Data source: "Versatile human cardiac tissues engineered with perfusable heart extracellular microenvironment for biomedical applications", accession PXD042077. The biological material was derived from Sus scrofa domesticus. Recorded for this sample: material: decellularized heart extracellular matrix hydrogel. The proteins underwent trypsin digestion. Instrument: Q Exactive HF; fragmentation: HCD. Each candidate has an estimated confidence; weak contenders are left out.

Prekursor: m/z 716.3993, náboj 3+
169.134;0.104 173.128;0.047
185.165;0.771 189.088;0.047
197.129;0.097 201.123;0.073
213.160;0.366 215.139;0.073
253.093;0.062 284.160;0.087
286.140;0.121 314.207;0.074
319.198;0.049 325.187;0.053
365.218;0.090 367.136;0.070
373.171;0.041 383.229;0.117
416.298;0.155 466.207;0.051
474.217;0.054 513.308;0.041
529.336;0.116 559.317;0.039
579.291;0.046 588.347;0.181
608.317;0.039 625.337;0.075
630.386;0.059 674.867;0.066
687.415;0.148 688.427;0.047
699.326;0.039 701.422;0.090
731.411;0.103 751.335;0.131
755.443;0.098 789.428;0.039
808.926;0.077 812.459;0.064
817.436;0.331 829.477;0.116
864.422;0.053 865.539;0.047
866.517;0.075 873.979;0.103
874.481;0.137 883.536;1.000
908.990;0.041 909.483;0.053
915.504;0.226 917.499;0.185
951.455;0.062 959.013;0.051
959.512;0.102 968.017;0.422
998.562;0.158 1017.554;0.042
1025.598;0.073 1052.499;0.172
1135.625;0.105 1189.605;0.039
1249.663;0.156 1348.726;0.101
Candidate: LVTSIGDIVNHDPVVGDRLK
Posterior probability: 99%
Competing matches: nothing close
Calculated mass: 2146.1746 Da
Precursor mass error: +0.7 ppm
Backbone bonds with an ion: 14 of 19
Order taken from the database: G6-D7, P13-V14, G16-D17, R18-K20
Explained peaks:
int. PV-CO 169.134
int. VT-CO 173.128
a2 185.165
int. TS 189.088
int. PV 197.129
int. VT 201.123
b2 213.160
int. HD 253.093
int. IGD 286.140
b3 314.207
int. NHD 367.136
int. SIGD 373.171
b4-H2O 383.229
y3 416.298
int. VNHD 466.207
y5 588.347
y11 2+ 625.337
y12 2+ 674.867
y6 687.415
y13 2+ 731.411
y15 2+ 817.436
y8-NH3 866.517
y16 2+ 873.979
y16 2+ isotope 874.481
y8 883.536
y17 2+ 917.499
y18-H2O 2+ 959.013
y18-NH3 2+ 959.512
y18 2+ 968.017
y9 998.562
y19 2+ 1017.554
y10 1135.625
y11 1249.663
y12 1348.726